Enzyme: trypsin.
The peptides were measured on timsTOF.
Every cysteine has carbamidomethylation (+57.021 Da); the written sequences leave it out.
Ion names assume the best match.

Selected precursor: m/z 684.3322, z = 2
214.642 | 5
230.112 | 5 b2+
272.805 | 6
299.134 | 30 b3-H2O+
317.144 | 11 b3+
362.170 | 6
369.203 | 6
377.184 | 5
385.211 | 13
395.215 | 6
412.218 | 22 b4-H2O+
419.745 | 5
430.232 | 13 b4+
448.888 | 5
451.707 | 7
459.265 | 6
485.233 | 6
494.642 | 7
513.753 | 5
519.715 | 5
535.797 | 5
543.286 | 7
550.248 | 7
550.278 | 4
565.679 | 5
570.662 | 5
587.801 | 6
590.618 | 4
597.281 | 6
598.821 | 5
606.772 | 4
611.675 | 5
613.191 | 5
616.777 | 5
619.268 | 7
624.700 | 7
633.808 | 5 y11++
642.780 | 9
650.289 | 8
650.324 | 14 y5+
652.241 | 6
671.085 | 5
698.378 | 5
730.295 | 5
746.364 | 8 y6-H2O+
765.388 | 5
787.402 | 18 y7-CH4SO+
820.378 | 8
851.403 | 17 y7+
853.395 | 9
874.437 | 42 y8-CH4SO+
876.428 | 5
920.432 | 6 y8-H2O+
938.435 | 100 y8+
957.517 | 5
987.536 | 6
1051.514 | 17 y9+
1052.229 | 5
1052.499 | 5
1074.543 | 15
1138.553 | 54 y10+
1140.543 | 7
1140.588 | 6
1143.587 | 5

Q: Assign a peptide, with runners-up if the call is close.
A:
* TQSISSNTNM(+15.99)LR	0.99